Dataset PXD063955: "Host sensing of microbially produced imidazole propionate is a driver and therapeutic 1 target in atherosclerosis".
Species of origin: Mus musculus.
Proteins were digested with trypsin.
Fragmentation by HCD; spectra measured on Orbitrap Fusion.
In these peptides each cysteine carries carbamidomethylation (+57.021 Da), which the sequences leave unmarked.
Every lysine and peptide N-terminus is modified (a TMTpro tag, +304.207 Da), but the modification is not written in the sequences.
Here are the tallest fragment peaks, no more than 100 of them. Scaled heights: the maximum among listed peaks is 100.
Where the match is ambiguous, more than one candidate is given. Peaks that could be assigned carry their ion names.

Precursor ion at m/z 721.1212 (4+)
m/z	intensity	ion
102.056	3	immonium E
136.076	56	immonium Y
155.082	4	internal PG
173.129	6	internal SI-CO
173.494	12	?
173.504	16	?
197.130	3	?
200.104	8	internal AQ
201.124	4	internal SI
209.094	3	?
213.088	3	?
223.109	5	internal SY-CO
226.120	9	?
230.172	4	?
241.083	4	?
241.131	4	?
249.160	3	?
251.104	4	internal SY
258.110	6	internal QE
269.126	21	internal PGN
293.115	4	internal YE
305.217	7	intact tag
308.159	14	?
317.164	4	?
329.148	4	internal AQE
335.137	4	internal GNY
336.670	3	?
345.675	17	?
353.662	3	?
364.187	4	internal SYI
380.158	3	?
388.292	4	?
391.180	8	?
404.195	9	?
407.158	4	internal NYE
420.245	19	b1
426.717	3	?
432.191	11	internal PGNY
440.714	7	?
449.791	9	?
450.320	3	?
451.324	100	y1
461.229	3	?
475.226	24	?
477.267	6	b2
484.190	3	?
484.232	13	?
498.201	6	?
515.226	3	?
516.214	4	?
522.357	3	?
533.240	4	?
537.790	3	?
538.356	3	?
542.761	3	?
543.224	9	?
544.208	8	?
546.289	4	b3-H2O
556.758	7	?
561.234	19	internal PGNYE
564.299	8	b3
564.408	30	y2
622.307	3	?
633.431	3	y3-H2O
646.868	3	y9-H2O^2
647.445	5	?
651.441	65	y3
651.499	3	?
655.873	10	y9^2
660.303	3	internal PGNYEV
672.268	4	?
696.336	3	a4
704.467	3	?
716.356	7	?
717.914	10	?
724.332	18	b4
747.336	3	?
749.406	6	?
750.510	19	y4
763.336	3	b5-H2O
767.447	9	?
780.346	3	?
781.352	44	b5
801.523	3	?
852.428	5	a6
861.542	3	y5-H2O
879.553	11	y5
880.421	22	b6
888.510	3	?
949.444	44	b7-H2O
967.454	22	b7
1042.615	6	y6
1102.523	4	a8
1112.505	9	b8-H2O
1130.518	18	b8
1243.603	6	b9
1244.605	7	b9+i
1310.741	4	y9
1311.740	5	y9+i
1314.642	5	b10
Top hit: N(deam)GSCGVSYIAQEPGNYEVSIK
Chance of being right: 0.99
Close rivals: -
Explained intensity: 69%
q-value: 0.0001
From protein: Filamin-B (Flnb, Q80X90)
Residues: 2245-2265
Organism: Mus musculus